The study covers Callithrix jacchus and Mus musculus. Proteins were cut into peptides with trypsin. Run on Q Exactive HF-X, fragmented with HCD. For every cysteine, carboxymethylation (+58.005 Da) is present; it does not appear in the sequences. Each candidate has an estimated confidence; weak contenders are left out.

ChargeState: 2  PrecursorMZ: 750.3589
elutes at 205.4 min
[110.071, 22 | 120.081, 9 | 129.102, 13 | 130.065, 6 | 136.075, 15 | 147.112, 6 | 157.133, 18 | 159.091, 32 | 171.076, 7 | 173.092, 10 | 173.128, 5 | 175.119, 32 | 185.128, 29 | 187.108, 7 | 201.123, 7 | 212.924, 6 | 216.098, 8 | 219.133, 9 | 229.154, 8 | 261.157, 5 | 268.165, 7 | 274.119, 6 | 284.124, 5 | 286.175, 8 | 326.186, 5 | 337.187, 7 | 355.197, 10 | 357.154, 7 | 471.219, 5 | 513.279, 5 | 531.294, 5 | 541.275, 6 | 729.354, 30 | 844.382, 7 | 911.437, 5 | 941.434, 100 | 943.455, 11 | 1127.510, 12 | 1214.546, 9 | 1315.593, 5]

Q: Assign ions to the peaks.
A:
* 175.119 = y1
* 729.354 = y5
* 844.382 = y6
* 941.434 = y7
* 471.219 = y7++
* 1127.510 = y8
* 1214.546 = y9
* 1315.593 = y10
* 185.128 = b2
* 286.175 = b3
* 268.165 = b3-H2O
* 355.197 = b4-H2O
* 541.275 = b5-H2O
* 157.133 = a2
* 173.092 = int AT
* 274.119 = int SW
* 136.075 = immonium Y
* 159.091 = immonium W

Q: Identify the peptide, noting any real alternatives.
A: LATSWPDYYIDR
Chance of being right: 99%
Alternatives: none found

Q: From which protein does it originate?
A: Dishevelled associated activator of morphosis 2 (DAAM2, A0A2R8MNW4, Callithrix jacchus), residues 143 to 154.

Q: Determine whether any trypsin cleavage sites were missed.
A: No missed sites.